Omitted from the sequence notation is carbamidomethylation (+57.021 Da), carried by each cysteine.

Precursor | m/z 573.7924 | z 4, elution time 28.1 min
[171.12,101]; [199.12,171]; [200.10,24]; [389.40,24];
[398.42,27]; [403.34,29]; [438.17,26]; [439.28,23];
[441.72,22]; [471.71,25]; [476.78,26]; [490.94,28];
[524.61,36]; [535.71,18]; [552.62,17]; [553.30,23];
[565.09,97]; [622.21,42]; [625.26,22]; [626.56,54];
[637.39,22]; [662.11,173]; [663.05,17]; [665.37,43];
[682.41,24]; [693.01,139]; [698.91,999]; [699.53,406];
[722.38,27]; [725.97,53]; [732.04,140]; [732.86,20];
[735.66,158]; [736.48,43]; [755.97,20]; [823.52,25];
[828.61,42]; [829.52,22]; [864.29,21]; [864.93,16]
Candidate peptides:
  VVTEHAWFAARPSGTEDKYK | 0.99
Chemical formula: C104H154N28O31
Precursor error: +3.1 ppm
Backbone bonds with an ion: 8 of 19
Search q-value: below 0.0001
Measured neutral mass: 2291.140 Da
Residues whose order the peaks leave open: T3-A6, A9-T15, K18-K20
Peaks accounted for: y3 (438.17), y4 (553.30), y5 (682.41), y12++ (662.11), y13++ (735.66), y14++ (828.61), y18+++ (698.91), y19+++ (732.04), b2 (199.12), b6 (637.39), b7 (823.52), a2 (171.12)

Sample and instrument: Biological source: Cutibacterium granulosum DSM 20700. The enzyme used for digestion was trypsin. For these measurements the instrument was Orbitrap Fusion Lumos and fragmentation was done by CID. Expect fragment mass errors of up to 0.5 m/z.